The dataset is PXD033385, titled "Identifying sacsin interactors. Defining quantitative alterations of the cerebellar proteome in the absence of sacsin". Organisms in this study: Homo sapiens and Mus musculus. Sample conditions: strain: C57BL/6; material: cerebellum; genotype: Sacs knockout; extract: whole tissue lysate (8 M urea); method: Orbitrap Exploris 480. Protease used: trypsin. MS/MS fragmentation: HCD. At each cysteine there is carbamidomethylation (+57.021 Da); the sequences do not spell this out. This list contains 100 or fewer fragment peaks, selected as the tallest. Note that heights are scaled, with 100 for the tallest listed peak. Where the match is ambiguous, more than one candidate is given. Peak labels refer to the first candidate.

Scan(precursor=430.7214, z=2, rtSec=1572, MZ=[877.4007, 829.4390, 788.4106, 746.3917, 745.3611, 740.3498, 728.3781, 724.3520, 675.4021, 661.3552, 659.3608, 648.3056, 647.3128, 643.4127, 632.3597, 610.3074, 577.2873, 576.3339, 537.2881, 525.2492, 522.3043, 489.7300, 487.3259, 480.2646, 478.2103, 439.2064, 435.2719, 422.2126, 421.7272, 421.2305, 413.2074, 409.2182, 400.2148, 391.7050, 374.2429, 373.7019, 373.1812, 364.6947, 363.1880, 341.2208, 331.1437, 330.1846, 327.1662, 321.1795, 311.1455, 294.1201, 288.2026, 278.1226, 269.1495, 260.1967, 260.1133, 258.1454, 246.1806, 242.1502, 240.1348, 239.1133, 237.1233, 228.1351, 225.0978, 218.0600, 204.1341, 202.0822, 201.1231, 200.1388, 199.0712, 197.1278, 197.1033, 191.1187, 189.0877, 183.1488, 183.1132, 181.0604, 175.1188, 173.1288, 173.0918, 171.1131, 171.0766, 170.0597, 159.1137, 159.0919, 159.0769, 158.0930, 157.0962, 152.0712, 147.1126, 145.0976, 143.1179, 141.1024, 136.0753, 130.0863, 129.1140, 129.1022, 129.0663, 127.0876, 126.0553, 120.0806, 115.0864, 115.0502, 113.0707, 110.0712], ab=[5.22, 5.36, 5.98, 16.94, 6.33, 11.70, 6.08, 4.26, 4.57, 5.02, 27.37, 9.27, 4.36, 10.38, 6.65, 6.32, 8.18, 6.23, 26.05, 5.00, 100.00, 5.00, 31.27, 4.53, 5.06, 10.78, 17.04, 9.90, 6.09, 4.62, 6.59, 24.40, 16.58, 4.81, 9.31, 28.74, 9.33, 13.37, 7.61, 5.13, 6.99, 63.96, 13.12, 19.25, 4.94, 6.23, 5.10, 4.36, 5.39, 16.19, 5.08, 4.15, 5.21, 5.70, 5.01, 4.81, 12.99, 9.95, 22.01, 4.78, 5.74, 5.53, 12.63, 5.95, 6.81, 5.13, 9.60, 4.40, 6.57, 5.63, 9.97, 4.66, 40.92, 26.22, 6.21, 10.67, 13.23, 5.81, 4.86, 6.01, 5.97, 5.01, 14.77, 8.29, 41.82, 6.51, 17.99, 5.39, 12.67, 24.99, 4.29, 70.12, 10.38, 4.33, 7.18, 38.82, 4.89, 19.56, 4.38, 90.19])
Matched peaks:
| m/z | ion |
|---|---|
| 110.0712 | imm. H |
| 115.0502 | b1 |
| 120.0806 | imm. F |
| 129.1140 | imm. R |
| 158.0930 | y1-NH3 |
| 175.1188 | y1 |
| 202.0822 | b2 |
| 278.1226 | b5-H2O^2 |
| 288.2026 | y2 |
| 311.1455 | a3 |
| 321.1795 | y5-H2O^2 |
| 330.1846 | y5^2 |
| 364.6947 | y6-H2O^2 |
| 373.7019 | y6^2 |
| 422.2126 | p-NH3^2 |
| 435.2719 | y3 |
| 522.3043 | y4 |
| 659.3608 | y5 |
| 728.3781 | y6-H2O |
| 746.3917 | y6 |
Proposed peptide: (carb)-ASHSFLR
Confidence: strong
Elemental formula: C37H57N13O11
Calculated monoisotopic mass: 859.4301 Da
Cleavages seen: 6 of 6
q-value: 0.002